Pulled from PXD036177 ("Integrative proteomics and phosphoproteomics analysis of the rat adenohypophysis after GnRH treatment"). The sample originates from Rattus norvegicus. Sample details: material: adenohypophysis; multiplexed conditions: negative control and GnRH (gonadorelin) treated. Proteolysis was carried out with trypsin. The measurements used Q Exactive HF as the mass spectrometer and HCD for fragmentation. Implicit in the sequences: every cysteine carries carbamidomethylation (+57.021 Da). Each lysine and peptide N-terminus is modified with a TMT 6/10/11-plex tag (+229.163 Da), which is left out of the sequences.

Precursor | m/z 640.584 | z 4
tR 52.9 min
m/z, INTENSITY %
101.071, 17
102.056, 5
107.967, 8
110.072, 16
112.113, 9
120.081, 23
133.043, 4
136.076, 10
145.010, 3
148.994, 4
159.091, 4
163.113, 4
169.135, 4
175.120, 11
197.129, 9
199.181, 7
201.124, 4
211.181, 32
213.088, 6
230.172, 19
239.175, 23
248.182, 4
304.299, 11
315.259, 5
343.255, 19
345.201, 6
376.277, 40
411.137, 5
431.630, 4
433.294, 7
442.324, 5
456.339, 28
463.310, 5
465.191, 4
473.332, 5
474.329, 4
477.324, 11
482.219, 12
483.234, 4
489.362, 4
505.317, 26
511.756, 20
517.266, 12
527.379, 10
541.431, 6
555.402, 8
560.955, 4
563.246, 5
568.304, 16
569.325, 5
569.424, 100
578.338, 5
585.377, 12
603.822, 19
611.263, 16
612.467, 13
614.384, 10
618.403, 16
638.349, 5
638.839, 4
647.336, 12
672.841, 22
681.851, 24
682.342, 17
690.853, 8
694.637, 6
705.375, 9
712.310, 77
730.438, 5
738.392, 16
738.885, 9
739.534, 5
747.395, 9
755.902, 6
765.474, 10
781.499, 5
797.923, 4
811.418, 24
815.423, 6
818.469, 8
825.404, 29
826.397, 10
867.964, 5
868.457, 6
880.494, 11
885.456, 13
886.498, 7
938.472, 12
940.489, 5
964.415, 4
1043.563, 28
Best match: DPSQVEHLASSLQLITECFR
How sure: high
Formula: C108[13C]4H180N29[15N]O36S; Calculated monoisotopic mass: 2558.3002 Da; Explained intensity: 39%; Backbone bonds with an ion: 14 of 19; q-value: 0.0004; From protein: Ataxin-10 (Atxn10, Q9ER24); Position in protein: 67-86; Residues the ladder does not order: P2-E6, C18-F19
Fragment annotation: 101.071 [Q immonium], 102.056 [E immonium], 110.072 [H immonium], 120.081 [F immonium], 133.043 [C(cam) immonium], 175.120 [y1], 230.172 [intact tag], 345.201 [b1], 465.191 [y3-NH3], 482.219 [y3], 511.756 [b7 2+], 568.304 [b8 2+], 603.822 [b9 2+], 611.263 [y4], 647.336 [b10 2+], 681.851 [b11-H2O 2+], 682.342 [b11-NH3 2+], 690.853 [b11 2+], 712.310 [y5], 738.392 [b5-H2O], 738.885 [b12-NH3 2+], 747.395 [b12 2+], 811.418 [b13 2+], 825.404 [y6], 867.964 [b14 2+], 885.456 [b6], 938.472 [y7]